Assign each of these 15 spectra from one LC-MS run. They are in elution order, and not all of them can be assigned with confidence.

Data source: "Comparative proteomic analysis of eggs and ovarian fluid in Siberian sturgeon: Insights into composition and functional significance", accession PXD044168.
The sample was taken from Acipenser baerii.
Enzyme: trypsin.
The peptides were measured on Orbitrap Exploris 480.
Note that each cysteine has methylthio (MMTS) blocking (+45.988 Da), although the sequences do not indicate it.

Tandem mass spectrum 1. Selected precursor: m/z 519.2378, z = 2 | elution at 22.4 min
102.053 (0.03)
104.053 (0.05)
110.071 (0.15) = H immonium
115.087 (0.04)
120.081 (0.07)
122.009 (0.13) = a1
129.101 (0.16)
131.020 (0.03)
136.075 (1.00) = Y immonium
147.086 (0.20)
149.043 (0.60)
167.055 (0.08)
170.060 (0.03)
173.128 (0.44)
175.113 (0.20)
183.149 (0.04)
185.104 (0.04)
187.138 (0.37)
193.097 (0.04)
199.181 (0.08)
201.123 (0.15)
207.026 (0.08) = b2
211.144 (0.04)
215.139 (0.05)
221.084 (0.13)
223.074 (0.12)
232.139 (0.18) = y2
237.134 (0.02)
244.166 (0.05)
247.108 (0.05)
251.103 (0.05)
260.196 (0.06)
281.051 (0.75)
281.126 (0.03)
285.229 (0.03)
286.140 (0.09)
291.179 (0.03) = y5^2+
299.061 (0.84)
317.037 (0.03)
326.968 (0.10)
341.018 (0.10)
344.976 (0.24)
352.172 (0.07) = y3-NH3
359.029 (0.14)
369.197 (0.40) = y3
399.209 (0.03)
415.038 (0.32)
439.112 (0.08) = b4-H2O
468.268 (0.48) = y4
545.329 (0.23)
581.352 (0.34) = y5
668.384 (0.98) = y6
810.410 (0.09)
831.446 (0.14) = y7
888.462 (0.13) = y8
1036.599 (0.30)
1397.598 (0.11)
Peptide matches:
1. CGYSLVHGR, very strong, 99%
Mass error: +2.7 ppm
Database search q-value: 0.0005
Precursor neutral mass: 1036.461 Da
Order not shown by the fragments: G8-R9

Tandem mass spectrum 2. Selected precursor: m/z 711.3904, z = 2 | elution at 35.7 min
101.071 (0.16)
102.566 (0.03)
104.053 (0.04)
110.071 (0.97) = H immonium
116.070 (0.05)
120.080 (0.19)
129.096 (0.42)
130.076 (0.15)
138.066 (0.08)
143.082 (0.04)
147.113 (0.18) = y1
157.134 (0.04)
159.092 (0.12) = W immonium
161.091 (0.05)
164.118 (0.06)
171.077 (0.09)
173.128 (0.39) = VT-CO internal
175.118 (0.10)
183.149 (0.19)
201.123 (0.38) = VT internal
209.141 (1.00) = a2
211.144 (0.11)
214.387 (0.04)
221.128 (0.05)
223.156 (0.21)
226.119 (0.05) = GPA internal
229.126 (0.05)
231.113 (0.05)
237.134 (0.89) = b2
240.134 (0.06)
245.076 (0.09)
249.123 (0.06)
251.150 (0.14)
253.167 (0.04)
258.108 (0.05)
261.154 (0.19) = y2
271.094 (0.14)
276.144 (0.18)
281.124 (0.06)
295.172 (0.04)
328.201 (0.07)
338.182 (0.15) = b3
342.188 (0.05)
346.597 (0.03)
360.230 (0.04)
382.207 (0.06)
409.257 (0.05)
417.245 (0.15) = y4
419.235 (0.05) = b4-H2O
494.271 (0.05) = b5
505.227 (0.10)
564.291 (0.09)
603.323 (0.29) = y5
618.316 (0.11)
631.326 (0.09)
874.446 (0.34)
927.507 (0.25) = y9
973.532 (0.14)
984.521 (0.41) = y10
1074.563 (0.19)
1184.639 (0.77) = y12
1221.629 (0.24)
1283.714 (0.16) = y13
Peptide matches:
1. HVTVGPAGVWGVNK picked at isotope +1, very strong, 99%
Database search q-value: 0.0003
Precursor neutral mass: 1420.766 Da (M+1 peak)
Order not shown by the fragments: P6-V9, G11-V12

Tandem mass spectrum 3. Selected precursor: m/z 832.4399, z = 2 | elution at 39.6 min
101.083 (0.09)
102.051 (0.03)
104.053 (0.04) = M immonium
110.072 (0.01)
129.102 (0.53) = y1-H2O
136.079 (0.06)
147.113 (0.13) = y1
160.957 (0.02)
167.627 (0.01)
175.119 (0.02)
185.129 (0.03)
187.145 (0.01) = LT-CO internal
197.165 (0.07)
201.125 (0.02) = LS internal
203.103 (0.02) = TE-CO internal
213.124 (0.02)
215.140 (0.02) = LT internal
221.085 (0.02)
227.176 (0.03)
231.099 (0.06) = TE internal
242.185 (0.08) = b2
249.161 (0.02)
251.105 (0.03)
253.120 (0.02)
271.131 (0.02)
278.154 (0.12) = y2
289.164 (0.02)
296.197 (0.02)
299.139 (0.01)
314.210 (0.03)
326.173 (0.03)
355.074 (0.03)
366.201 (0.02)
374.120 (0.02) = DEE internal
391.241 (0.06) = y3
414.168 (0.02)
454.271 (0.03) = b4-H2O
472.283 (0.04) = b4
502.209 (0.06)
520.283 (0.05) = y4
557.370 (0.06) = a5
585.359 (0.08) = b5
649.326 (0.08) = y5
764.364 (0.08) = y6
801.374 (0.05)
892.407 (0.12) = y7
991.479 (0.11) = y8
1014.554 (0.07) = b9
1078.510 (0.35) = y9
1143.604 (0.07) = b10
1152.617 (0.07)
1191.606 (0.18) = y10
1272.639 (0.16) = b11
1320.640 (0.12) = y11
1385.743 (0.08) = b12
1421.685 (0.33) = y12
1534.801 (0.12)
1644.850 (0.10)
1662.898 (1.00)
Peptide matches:
1. KLTELSVQDEELMK picked at isotope +1, very strong, 99%
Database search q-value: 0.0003
Precursor neutral mass: 1662.865 Da (M+1 peak)
Order not shown by the fragments: K1-L2

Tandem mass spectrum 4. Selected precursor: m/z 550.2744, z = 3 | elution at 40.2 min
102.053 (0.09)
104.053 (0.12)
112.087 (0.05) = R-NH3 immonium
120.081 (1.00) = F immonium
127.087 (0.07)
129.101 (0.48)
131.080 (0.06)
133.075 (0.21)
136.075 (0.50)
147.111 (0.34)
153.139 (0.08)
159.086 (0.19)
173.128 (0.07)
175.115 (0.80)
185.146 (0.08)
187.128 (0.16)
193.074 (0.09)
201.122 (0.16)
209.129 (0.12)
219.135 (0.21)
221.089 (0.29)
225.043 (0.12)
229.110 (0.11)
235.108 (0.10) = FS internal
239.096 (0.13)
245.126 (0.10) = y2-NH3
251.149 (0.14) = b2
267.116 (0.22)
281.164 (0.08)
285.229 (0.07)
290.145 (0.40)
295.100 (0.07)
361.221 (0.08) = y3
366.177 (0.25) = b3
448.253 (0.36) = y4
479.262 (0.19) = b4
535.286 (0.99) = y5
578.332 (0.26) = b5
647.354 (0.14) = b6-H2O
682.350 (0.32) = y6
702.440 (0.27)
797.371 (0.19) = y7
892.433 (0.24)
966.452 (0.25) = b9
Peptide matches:
1. IHDLVSADDFSSVSR picked at isotope +1, very strong, 99%
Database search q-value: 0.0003
Precursor neutral mass: 1647.801 Da (M+1 peak)
Order not shown by the fragments: I1-H2, S6-D8, V13-R15

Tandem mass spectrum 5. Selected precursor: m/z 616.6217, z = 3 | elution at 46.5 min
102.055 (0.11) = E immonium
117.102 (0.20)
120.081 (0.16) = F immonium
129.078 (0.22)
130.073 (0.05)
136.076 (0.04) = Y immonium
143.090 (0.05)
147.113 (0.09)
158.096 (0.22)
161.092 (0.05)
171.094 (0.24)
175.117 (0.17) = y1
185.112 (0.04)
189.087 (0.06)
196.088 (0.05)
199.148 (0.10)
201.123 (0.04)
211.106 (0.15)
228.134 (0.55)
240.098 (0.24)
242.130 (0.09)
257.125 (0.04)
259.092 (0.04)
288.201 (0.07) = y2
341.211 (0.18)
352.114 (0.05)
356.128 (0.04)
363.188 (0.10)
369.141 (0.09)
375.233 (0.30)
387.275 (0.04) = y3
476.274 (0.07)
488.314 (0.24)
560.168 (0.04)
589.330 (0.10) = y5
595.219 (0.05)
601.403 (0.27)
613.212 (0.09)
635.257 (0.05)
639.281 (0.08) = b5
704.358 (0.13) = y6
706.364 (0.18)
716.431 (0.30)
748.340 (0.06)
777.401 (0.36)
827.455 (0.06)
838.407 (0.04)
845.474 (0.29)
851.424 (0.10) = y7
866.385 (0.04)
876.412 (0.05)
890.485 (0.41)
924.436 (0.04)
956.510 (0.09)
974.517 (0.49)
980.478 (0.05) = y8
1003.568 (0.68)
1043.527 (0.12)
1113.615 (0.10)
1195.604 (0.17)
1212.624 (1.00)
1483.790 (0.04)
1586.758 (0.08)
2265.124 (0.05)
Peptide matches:
1. KYSMEPEEFDSDVLR picked at isotope +3, strong, 90%
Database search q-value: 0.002
Precursor neutral mass: 1846.843 Da (M+3 peak)
Order not shown by the fragments: K1-E5, P6-E7, S11-D12

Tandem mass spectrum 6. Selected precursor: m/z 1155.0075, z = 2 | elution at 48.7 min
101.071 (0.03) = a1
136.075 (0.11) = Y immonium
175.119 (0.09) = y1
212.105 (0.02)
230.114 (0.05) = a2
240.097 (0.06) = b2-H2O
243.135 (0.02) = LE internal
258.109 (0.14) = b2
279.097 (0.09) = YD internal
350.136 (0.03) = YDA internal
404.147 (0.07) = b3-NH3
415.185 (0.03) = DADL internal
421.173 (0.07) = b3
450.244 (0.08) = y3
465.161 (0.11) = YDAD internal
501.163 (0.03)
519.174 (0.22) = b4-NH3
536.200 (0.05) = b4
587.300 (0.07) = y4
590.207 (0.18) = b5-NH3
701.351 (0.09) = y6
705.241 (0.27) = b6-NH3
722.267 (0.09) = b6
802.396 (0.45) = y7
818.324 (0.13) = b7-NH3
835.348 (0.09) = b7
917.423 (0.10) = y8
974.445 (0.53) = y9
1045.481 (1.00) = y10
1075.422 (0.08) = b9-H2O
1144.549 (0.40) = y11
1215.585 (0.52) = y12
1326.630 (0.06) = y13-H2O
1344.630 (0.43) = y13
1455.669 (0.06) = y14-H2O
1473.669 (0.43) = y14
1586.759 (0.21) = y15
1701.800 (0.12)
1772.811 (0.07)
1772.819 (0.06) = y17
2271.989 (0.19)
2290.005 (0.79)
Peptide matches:
1. QEYDADLEEAVAGDTGGHFQR picked at isotope +1, very strong, 99%
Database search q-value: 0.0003
Precursor neutral mass: 2308.000 Da (M+1 peak)
Order not shown by the fragments: Q1-E2, A5-D6, F19-Q20

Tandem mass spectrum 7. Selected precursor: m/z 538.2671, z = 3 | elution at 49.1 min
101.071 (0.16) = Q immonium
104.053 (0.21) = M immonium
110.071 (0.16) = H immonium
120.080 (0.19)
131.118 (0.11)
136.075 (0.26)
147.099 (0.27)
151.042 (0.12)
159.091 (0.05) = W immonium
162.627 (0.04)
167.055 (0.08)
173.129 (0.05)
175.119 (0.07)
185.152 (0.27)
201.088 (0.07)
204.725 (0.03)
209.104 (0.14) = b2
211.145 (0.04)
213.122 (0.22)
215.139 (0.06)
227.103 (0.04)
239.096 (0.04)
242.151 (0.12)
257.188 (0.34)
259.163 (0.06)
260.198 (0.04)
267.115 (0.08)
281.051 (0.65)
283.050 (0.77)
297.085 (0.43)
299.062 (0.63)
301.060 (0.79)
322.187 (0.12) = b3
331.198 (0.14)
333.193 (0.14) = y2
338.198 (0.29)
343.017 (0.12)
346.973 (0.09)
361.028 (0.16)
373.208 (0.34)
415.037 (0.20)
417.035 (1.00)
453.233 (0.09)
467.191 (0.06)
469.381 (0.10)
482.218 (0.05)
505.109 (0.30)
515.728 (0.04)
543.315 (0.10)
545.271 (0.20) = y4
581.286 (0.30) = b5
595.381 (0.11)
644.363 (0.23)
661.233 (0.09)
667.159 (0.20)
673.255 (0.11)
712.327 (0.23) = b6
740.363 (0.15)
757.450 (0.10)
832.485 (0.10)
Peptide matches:
1. AHIMQMLQNPDWK picked at isotope +1, moderate, 75%
Precursor neutral mass: 1611.779 Da (M+1 peak)

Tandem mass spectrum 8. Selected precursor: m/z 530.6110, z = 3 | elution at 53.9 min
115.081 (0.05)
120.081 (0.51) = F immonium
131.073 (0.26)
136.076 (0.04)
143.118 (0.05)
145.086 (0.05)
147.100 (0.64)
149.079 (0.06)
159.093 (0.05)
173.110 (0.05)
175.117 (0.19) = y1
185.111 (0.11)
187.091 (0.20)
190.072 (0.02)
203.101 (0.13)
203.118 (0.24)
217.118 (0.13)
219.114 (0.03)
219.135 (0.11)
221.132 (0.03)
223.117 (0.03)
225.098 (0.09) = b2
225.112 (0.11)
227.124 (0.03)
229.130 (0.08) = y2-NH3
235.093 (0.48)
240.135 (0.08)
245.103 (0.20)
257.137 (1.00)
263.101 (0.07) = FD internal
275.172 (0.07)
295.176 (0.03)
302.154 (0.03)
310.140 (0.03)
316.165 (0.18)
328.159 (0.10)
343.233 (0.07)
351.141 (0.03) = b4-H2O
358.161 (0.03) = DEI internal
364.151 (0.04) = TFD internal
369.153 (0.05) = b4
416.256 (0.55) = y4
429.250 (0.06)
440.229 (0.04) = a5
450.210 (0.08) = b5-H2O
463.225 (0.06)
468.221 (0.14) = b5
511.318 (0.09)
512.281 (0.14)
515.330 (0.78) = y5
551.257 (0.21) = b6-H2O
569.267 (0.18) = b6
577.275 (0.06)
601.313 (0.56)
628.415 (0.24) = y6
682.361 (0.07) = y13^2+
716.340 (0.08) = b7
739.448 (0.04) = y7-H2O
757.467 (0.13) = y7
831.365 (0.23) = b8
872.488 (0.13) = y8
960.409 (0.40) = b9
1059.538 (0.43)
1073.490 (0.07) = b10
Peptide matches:
1. HSGSVTFDEIVAVAR picked at isotope +2, very strong, 99%
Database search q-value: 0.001
Precursor neutral mass: 1588.811 Da (M+2 peak)
Order not shown by the fragments: H1-S2, G3-S4, A12-A14

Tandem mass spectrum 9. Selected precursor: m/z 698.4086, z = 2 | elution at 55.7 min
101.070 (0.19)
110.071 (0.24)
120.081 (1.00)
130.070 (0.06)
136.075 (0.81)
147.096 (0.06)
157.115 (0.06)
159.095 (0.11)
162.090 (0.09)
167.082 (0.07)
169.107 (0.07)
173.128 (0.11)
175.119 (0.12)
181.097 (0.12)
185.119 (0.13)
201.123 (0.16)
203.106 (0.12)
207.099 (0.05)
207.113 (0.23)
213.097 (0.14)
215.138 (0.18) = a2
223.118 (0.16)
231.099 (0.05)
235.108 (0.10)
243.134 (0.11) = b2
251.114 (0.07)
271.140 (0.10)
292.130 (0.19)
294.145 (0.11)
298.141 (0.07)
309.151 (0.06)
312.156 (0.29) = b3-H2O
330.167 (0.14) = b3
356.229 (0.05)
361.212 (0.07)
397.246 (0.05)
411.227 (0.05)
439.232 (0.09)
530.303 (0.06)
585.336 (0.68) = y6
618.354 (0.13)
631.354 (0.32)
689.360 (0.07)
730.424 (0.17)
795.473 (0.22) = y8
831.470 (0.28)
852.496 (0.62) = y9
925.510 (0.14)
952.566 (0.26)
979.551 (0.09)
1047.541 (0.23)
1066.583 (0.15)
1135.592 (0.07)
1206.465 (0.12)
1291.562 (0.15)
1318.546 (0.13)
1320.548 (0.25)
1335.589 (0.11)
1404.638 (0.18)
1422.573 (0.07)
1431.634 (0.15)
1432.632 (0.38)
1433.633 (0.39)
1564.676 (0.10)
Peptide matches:
1. ELSLVGPLPGANVK picked at isotope +2, moderate, 75%
Precursor neutral mass: 1394.803 Da (M+2 peak)

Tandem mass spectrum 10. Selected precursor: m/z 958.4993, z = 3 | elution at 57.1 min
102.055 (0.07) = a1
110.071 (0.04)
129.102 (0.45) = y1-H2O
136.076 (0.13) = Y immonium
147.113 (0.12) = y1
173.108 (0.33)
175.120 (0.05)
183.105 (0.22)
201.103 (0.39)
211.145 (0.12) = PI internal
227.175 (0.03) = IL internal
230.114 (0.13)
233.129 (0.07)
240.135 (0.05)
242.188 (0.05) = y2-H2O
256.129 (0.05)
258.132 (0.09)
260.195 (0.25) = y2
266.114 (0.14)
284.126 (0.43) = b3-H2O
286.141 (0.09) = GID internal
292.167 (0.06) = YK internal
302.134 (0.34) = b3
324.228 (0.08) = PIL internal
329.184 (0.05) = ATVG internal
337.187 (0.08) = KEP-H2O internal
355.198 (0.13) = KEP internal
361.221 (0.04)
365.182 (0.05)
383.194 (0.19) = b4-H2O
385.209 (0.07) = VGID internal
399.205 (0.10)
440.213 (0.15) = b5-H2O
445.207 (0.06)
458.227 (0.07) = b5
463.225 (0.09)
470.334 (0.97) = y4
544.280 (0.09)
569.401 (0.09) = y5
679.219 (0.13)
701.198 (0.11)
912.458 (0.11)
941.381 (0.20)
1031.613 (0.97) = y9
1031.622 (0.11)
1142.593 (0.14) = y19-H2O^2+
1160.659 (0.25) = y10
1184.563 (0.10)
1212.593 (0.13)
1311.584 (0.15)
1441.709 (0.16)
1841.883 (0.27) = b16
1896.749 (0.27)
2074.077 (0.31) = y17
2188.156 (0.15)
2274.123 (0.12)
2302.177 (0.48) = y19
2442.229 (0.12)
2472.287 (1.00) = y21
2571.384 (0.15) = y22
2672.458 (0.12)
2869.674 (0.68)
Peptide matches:
1. EATVGIDIYKDDTYKEPYTTVPILK picked at isotope +1, very strong, 99%
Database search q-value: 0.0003
Precursor neutral mass: 2872.476 Da (M+1 peak)
Order not shown by the fragments: E1-T3, D7-I8, Y9-K15, P17-T20, P22-I23

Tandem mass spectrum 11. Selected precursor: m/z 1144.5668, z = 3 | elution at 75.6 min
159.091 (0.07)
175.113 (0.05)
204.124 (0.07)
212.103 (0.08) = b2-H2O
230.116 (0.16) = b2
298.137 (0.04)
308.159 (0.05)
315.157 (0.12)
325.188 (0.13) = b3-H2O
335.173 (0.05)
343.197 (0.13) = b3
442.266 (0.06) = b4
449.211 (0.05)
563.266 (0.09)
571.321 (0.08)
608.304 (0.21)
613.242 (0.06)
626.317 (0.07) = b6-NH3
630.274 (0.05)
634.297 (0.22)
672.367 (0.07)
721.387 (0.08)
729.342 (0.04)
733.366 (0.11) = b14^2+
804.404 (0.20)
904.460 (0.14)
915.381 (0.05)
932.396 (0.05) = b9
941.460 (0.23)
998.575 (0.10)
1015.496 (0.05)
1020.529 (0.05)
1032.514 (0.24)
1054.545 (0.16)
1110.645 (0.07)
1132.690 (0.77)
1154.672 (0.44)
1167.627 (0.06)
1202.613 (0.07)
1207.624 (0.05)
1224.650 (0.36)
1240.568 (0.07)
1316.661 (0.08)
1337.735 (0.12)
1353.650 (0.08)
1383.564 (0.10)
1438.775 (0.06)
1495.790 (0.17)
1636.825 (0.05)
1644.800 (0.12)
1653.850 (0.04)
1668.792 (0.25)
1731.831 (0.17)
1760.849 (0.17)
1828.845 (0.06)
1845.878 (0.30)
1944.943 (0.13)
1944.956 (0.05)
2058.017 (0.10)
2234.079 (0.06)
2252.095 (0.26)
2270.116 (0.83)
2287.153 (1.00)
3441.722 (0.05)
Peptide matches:
1. QTIVNSCGT[Dehydrated]IGLLHAVANNM[Oxidation]GKLEFENDSALK, very weak, 15%
2. QTIVNSCGTIGLLHAVANNM[Oxidation]GKLEFEND[Dehydrated]SALK, very weak, 5%
3. QTIVNSCGTIGLLHAVANNM[Oxidation]GKLE[Dehydrated]FENDSALK, very weak, 5%
These differ only in where the modification sits.
Precursor neutral mass: 3430.679 Da

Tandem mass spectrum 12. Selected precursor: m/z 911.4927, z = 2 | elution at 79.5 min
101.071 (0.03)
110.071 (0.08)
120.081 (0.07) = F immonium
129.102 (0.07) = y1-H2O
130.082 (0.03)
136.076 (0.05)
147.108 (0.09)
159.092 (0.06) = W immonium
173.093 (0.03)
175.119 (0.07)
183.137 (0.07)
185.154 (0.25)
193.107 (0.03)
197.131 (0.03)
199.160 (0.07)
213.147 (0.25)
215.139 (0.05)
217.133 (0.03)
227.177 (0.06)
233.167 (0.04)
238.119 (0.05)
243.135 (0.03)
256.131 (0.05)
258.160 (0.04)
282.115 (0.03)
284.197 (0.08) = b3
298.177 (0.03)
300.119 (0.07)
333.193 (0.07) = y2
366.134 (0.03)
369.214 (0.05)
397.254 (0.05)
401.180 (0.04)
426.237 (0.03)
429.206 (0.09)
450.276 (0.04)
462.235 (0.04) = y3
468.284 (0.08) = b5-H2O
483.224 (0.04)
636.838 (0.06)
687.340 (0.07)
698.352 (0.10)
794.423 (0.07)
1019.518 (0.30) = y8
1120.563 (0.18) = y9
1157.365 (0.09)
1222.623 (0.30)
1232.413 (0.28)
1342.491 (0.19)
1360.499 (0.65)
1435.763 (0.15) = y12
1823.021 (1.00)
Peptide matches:
1. IVATTLTTPELFAEWK picked at isotope +2, moderate, 80%
Precursor neutral mass: 1820.971 Da (M+2 peak)

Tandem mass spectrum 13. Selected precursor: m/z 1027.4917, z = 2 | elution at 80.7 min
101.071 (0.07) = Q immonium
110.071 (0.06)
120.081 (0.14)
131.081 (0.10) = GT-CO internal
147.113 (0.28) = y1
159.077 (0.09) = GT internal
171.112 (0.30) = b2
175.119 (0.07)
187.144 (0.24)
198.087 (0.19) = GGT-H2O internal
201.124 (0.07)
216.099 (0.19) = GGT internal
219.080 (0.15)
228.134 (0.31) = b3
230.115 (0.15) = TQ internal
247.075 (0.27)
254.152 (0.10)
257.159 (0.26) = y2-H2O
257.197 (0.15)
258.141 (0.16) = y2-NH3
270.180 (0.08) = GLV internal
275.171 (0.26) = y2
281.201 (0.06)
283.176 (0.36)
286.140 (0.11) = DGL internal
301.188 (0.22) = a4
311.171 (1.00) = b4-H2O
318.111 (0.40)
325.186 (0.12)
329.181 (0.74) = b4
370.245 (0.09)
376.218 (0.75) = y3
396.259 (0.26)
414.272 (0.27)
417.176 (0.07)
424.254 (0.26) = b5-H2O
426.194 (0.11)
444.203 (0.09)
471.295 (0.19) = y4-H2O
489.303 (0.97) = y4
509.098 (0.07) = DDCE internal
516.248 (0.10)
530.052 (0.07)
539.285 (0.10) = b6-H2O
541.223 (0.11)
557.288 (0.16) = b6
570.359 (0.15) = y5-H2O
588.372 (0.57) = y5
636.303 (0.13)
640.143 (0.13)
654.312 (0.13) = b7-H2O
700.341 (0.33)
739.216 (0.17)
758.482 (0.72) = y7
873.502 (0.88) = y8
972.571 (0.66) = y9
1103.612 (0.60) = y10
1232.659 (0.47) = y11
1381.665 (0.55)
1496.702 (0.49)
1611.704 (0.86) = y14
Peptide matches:
1. LGGTIDDCEMVDGLVLTQK picked at isotope +1, very strong, 99%
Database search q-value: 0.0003
Precursor neutral mass: 2052.969 Da (M+1 peak)
Order not shown by the fragments: L1-G2, D7-C8, G13-L14

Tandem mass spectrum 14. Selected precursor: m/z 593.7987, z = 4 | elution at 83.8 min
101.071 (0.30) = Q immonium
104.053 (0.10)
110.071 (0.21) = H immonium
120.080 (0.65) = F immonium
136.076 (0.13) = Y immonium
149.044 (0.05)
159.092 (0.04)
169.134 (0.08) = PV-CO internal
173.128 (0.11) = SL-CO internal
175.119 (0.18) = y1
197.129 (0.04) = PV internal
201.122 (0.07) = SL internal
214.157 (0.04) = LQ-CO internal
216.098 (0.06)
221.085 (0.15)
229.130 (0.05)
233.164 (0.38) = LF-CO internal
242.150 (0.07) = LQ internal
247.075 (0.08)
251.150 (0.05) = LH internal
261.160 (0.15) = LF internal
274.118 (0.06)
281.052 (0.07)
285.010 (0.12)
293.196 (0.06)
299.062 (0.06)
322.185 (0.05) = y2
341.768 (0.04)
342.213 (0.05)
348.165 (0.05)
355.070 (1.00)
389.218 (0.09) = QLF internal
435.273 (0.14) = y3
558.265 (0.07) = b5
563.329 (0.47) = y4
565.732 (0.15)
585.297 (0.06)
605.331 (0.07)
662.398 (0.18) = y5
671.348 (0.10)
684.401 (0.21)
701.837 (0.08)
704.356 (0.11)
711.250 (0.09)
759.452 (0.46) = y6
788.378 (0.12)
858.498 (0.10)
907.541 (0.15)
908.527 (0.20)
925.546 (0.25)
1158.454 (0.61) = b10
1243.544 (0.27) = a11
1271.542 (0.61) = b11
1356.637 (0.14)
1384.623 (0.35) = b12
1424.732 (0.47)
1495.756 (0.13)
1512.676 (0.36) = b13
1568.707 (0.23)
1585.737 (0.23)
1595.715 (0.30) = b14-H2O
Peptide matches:
1. GSLHYQFASELLQTPVQLFR plus a calcium ion in place of two protons (+37.947 Da), site not determined, strong, 90%
Precursor neutral mass: 2371.166 Da

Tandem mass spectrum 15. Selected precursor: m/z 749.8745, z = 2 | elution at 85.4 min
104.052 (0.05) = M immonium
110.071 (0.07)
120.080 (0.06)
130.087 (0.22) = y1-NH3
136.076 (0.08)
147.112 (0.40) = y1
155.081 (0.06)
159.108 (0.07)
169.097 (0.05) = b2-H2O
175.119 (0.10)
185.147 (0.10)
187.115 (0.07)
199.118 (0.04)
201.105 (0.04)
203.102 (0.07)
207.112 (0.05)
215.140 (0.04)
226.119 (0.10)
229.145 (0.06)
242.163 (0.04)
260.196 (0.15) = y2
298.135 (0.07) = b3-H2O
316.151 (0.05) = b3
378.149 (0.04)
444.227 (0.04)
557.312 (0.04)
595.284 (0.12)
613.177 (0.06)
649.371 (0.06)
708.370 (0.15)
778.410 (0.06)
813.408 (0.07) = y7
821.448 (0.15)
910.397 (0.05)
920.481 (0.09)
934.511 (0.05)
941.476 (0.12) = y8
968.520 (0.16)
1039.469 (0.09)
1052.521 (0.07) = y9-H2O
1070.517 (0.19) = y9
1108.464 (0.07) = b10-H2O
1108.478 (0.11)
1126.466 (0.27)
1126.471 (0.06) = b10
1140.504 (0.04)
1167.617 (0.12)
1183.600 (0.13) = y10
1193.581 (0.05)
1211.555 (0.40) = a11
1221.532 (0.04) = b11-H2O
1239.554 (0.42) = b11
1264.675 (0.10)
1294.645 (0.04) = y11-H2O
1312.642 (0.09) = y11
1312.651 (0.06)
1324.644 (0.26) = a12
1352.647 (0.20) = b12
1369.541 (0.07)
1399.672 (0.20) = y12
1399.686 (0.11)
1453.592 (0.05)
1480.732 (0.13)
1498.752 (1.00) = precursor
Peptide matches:
1. VSELEQAMESLIK + a sodium ion in place of a proton (+21.982 Da) (site open), strong, 90%
Precursor neutral mass: 1497.734 Da